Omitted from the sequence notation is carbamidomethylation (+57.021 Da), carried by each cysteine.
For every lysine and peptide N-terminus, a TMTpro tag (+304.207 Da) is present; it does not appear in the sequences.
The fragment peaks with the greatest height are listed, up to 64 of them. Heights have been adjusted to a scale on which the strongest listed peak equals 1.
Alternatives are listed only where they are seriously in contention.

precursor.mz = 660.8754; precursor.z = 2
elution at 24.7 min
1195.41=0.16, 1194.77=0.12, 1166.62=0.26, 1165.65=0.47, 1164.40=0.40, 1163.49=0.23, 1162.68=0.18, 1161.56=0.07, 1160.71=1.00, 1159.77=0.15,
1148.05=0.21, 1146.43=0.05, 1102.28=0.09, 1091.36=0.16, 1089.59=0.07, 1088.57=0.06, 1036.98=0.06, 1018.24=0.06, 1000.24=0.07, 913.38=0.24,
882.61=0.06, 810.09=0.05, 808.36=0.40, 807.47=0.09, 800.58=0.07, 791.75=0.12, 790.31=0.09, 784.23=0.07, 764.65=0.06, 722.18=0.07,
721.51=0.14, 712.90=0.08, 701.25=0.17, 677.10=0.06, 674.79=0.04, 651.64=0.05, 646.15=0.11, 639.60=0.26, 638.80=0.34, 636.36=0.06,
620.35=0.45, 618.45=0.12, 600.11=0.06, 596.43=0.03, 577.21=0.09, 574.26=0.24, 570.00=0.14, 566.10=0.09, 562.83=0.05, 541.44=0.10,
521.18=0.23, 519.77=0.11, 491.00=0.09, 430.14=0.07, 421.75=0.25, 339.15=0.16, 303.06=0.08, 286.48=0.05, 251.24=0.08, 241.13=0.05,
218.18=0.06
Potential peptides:
1. SEVTSPIQR (0.99)
PTMs: only the fixed ones
Chemical formula: C50[13C]7H98N14[15N]2O19
Mass error: -0.5 ppm
Bonds covered: 5 of 8
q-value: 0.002
Protein: Pleckstrin homology domain containing, family A member 5 (Plekha5, E9Q6H8)
Taxon: Mus musculus
Neutral mass: 1319.736 Da
Peak identities:
| m/z | ion |
|---|---|
| 303.06 | y(2) |
| 521.18 | b(2) |
| 620.35 | b(3) |
| 701.25 | y(6) |
| 790.31 | b(5)-H2O |
| 808.36 | b(5) |
| 1146.43 | b(8) |

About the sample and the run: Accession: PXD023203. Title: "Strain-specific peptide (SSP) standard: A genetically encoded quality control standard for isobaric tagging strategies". Sample source (organism): Mus musculus. Recorded for this sample: material: liver; mixed channels: liver from 8 mouse strains (129S1/SvImJ, A/J, C57BL/6J, CAST/EiJ, NOD/ShiLtJ, NZO/HlLtJ, PWK/PhJ, WSB/EiJ). The proteins underwent trypsin digestion. MS instrument: Orbitrap Eclipse | fragmentation: CID. MS2 resolution: low (0.5 m/z tolerance).